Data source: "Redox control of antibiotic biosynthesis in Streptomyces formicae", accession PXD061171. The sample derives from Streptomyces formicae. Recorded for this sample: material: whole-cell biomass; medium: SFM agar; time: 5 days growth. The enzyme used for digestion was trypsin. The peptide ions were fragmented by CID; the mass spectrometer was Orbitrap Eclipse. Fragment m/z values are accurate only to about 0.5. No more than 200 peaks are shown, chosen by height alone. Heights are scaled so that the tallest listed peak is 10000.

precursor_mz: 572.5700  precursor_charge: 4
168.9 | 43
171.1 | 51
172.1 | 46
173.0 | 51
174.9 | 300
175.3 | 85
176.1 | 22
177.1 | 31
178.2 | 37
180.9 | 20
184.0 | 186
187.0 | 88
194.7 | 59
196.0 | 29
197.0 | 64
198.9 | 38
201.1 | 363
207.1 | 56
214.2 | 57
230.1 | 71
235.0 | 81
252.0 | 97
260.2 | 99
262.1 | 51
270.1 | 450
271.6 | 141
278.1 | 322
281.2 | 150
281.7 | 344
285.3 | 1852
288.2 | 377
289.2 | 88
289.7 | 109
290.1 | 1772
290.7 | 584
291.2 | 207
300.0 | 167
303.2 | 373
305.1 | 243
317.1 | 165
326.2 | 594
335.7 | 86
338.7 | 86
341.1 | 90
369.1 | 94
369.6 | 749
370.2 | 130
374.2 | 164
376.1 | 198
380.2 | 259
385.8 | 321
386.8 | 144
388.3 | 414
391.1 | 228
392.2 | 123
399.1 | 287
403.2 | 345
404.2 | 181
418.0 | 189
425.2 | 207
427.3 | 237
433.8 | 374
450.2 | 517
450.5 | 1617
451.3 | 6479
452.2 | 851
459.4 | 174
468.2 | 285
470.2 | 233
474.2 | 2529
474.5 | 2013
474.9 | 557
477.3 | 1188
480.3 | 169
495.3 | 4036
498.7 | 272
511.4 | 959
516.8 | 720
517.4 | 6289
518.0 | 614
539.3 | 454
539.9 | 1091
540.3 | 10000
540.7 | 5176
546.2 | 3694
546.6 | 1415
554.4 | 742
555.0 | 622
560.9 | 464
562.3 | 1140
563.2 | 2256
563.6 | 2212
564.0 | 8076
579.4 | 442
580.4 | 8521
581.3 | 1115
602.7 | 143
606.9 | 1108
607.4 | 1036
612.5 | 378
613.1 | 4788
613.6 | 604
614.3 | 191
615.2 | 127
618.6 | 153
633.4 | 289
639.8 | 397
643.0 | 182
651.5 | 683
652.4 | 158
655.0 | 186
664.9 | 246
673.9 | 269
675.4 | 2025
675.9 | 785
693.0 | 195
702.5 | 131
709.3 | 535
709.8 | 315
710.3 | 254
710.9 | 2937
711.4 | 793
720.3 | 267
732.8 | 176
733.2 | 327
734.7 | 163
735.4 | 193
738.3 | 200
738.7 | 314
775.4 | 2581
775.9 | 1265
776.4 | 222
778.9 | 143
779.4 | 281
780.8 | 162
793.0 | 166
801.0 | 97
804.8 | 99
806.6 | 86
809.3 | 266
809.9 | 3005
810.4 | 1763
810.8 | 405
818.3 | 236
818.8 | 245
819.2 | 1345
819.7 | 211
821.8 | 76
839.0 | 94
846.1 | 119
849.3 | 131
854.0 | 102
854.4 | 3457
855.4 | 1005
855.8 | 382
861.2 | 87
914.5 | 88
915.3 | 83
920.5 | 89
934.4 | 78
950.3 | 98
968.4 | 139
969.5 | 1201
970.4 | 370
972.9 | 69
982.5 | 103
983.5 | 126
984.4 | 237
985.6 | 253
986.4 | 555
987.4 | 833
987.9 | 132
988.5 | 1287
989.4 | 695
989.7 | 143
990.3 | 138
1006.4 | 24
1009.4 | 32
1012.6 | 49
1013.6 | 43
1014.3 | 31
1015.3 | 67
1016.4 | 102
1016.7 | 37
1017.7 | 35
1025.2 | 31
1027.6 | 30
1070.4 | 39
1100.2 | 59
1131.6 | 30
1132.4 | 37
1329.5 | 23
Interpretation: [TMTpro]-K[TMTpro]EPAEDAAESAEK[TMTpro], 0.99
Mods: a TMTpro tag on the N-terminus, a TMTpro tag on K1 and a TMTpro tag on K13
Elemental formula: C80[13C]21H166N18[15N]6O34
Monoisotopic mass: 2286.2525 Da
Matched intensity: 27%
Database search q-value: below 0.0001
From protein: Phosphatidylglycerol--prolipoprotein diacylglyceryl transferase (lgt, A0A291Q656)
Precursor neutral mass: 2286.251 Da
Labelled peaks: 451.3 y(1); 452.2 y(1) iso1; 562.3 y(2)-H2O; 563.2 y(8)(2+) or y(2)-NH3; 580.4 y(2); 581.3 y(2) iso1; 633.4 y(3)-H2O; 639.8 b(6)(2+); 651.5 y(3); 652.4 y(3) iso1; 675.4 b(7)(2+); 710.9 b(8)(2+); 775.4 b(9)(2+); 809.9 b(10)-H2O(2+); 819.2 b(10)(2+); 854.4 b(11)(2+)